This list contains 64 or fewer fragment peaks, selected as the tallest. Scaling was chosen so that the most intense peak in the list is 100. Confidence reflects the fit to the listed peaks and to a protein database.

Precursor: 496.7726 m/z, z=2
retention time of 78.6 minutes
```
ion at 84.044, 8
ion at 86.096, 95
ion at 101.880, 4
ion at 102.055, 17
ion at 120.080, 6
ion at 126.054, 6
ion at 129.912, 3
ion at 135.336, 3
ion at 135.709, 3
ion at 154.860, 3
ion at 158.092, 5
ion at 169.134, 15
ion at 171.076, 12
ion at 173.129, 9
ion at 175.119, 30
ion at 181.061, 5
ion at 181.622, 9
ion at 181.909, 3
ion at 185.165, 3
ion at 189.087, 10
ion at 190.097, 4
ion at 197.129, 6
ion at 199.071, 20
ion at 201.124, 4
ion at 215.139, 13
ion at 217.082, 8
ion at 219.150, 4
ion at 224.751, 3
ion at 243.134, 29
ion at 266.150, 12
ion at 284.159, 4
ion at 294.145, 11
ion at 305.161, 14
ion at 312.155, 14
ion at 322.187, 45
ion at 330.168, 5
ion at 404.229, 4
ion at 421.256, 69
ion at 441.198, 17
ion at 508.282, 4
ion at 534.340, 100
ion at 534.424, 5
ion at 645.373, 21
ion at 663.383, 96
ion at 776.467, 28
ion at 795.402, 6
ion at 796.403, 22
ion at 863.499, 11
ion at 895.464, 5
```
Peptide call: ESLELVFR (confidence 99%)
Modified residues: none | Elemental formula: C45H73N11O14 | Error: -3.2 ppm | Intensity explained: 82% | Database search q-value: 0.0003 | Neutral mass: 991.531 Da
Identified fragments: 84.044 = imm E-H2O, 86.096 = imm L/I, 102.055 = a_1, 120.080 = imm F, 158.092 = y_1-NH3, 173.129 = internal SL-CO, 175.119 = y_1, 189.087 = a_2, 199.071 = b_2-H2O, 201.124 = internal SL, 215.139 = internal LE-CO, 217.082 = b_2, 243.134 = internal LE, 305.161 = y_2-NH3, 312.155 = b_3-H2O, 322.187 = y_2, 330.168 = b_3, 404.229 = y_3-NH3, 421.256 = y_3, 441.198 = b_4-H2O, 534.340 = y_4, 645.373 = y_5-H2O, 663.383 = y_5, 776.467 = y_6, 863.499 = y_7

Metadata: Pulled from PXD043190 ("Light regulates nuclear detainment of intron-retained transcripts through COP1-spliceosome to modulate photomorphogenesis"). The sample was taken from Arabidopsis thaliana. Recorded for this sample: genotype: DCS2 overexpression (YFP tag); treatment: immunoprecipitation bait DCS2 (YFP tag). The digest was prepared with trypsin. Mass spectrometer: Orbitrap Fusion. Fragmentation method: HCD.